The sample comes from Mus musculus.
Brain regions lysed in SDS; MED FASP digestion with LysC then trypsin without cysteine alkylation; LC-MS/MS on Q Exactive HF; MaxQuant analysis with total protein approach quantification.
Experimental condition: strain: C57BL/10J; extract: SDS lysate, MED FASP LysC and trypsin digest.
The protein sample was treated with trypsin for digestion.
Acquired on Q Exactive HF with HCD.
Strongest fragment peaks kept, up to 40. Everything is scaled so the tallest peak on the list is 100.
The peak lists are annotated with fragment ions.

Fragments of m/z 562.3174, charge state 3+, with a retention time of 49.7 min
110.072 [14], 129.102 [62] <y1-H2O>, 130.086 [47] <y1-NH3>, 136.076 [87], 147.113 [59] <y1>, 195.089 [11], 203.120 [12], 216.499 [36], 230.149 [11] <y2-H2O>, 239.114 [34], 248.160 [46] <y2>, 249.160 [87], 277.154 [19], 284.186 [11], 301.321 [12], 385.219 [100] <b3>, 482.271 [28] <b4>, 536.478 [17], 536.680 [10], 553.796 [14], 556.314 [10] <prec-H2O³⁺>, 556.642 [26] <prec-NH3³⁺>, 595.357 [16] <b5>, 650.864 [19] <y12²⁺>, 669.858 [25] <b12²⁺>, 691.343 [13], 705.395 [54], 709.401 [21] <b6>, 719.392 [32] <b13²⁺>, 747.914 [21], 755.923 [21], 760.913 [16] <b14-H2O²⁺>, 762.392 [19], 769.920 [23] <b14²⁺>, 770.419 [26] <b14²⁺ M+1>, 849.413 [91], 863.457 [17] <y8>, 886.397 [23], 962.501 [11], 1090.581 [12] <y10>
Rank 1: RLDPINLTDRGSVTK
Assignment confidence: 0.99
Elemental formula: C71H125N23O24
Calculated monoisotopic mass: 1683.9268 Da
Error: +2.1 ppm
Protein: RNA 3'-terminal phosphate cyclase (RtcA, Q9D7H3)
Taxon: Mus musculus
Stretches of unproven order: R1-D3, T8-S12